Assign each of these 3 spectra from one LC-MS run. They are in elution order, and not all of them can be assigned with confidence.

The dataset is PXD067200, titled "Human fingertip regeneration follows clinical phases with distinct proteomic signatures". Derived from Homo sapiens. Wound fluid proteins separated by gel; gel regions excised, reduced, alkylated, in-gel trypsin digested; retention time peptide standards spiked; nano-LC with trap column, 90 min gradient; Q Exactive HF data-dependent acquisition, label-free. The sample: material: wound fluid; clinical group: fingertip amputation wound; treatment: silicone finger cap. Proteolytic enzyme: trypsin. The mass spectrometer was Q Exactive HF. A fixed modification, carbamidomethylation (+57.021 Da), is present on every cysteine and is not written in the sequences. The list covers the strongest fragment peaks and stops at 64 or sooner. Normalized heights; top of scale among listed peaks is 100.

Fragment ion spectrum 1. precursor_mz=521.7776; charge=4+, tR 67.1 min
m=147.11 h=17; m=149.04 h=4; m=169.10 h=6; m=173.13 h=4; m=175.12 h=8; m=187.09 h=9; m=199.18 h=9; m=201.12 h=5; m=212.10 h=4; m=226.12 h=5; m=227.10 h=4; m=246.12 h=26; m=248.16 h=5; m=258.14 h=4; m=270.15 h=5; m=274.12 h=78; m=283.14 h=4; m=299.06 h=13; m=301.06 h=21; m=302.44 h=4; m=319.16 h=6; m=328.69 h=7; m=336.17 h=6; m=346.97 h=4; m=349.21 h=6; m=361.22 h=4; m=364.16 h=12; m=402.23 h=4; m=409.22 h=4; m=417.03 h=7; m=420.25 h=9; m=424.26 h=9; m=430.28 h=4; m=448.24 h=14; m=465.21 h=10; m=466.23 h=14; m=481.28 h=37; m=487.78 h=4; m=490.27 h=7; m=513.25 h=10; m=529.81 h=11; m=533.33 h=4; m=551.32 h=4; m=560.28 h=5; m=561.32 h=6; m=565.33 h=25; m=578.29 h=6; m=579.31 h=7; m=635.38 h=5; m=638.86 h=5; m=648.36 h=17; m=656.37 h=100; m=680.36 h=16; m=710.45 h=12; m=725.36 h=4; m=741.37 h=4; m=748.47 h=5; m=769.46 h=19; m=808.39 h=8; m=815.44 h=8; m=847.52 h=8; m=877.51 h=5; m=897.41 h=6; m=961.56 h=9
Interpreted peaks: nothing assigned
ID: no peptide assigned

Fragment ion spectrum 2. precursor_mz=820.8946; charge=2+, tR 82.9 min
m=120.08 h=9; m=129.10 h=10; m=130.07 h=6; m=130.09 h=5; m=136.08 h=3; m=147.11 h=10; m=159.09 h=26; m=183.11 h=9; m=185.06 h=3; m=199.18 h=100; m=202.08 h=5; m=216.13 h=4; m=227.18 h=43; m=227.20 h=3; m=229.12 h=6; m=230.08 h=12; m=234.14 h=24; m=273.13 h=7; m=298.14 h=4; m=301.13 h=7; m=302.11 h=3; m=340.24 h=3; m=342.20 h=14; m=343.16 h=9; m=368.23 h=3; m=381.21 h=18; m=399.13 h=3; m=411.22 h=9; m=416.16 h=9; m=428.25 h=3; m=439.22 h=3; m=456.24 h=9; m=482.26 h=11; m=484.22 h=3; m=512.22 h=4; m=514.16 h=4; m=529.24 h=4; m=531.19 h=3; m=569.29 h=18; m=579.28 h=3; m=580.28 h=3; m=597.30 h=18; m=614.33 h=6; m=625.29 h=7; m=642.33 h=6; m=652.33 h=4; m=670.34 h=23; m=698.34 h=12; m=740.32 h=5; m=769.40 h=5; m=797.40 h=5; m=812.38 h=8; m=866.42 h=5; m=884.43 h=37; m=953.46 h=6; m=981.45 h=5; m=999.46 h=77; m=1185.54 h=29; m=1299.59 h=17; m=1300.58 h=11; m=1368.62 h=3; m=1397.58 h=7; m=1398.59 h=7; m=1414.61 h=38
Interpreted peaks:
147.11  y1
234.14  y2
381.21  y3
482.26  y4
569.29  y5
670.34  y6
769.40  y7
884.43  y8
999.46  y9
1185.54  y10
1299.59  y11
1414.61  y12
227.18  b2
342.20  b3
456.24  b4
642.33  b5
129.10  y1-H2O
130.09  y1-NH3
216.13  y2-H2O
652.33  y6-H2O
866.42  y8-H2O
981.45  y9-H2O
1397.58  y12-NH3
439.22  b4-NH3
625.29  b5-NH3
740.32  b6-NH3
199.18  a2
428.25  a4
614.33  a5
812.38  parent-NH3++
202.08  int(DN-CO)
229.12  int(LD)
230.08  int(DN)
273.13  int(NW-CO)
301.13  int(NW)
302.11  int(WD)
343.16  int(LDN)
416.16  int(DNW)
529.24  int(LDNW)
120.08  Imm-F
159.09  Imm-W
1398.59  y12-NH3 isotope
ID: LLDNWDS[+27.9949]VTSTFSK
Assignment confidence: 75%
Other contenders: LLDNWDSVT[+27.9949]STFSK (confidence 10%); LLDNWDSVTS[+27.9949]TFSK (confidence 5%)
The doubt is over which residue is modified.

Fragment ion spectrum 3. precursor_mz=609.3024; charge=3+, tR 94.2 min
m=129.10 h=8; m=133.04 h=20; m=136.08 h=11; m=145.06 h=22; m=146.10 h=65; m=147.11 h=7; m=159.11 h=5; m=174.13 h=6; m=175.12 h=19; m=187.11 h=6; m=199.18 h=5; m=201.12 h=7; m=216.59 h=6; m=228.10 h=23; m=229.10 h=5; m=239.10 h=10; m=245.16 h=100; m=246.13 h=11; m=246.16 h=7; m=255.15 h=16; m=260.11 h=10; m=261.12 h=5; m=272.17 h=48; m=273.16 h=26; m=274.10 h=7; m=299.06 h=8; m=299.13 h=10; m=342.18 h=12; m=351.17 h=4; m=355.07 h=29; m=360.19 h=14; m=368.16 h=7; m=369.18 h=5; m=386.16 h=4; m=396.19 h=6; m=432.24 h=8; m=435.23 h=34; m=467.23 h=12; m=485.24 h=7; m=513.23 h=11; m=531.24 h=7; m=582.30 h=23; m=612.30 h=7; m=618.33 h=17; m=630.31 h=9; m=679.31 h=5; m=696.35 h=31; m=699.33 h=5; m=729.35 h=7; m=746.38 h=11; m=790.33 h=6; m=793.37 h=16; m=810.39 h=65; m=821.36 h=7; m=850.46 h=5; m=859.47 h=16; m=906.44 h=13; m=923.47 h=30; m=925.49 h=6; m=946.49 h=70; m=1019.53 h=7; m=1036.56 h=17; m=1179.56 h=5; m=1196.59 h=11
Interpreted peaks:
175.12  y1
272.17  y2
435.23  y3
582.30  y4
696.35  y5
810.39  y6
923.47  y7
1036.56  y8
1196.59  y9
145.06  b2
531.24  b6
630.31  b7
790.33  b8
255.15  y2-NH3
793.37  y6-NH3
906.44  y7-NH3
1019.53  y8-NH3
1179.56  y9-NH3
228.10  b3-H2O
299.13  b4-H2O
513.23  b6-H2O
612.30  b7-H2O
260.11  int(VC)
261.12  int(YP)
133.04  Imm-C(cam)
136.08  Imm-Y
ID: SGTAS[+27.9949]VVCLLNNFYPR
Assignment confidence: 80%